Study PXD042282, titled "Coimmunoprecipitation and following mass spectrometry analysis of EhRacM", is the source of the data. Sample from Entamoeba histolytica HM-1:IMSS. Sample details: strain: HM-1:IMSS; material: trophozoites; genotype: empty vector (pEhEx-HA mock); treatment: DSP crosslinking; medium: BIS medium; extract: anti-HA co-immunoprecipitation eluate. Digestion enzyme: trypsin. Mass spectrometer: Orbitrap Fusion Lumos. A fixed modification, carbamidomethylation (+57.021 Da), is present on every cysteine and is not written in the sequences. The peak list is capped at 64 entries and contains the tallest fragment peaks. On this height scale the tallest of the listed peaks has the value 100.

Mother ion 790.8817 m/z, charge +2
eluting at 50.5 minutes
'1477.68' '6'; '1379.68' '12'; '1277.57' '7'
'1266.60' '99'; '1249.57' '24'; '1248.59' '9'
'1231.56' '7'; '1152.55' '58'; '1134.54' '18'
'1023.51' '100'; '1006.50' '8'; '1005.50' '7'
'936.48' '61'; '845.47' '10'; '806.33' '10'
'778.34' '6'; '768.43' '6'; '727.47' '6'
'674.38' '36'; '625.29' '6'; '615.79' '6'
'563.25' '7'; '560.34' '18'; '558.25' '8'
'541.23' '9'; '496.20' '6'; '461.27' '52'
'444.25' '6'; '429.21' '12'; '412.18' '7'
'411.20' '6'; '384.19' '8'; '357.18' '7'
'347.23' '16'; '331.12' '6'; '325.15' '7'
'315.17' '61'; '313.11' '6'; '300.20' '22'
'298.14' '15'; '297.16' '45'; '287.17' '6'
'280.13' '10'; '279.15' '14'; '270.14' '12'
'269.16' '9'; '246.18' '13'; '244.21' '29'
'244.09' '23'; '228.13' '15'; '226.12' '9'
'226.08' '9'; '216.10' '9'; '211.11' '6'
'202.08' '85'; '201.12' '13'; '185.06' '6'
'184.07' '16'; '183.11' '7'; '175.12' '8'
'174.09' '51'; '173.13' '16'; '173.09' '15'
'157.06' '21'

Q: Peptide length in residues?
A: 14 amino acid residues.

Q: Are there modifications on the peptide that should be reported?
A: No, nothing to report.

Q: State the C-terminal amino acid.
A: Lysine [K].

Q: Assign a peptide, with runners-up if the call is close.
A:
  NSLNESFDNVNTVK, 99%

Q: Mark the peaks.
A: 246.18: y2, 347.23: y3, 461.27: y4, 560.34: y5, 674.38: y6, 936.48: y8, 1023.51: y9, 1152.55: y10, 1266.60: y11, 1379.68: y12, 202.08: b2, 315.17: b3, 429.21: b4, 558.25: b5, 444.25: y4-NH3, 1005.50: y9-H2O, 1134.54: y10-H2O, 1248.59: y11-H2O, 1249.57: y11-NH3, 625.29: y11-NH3++, 184.07: b2-H2O, 185.06: b2-NH3, 297.16: b3-H2O, 298.14: b3-NH3, 411.20: b4-H2O, 412.18: b4-NH3, 541.23: b5-NH3, 174.09: a2, 287.17: a3, 173.13: int. SL-CO, 183.11: int. SL-H2O, 201.12: int. SL, 216.10: int. NT, 226.08: int. NE-H2O, 228.13: int. LN, 244.09: int. NE, 313.11: int. NES-H2O, 331.12: int. NES, 357.18: int. LNE, 1006.50: y9-H2O iso1

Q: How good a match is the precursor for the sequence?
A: The calculated m/z is 790.8812, so the error is +0.7 ppm.

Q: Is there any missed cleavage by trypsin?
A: Zero.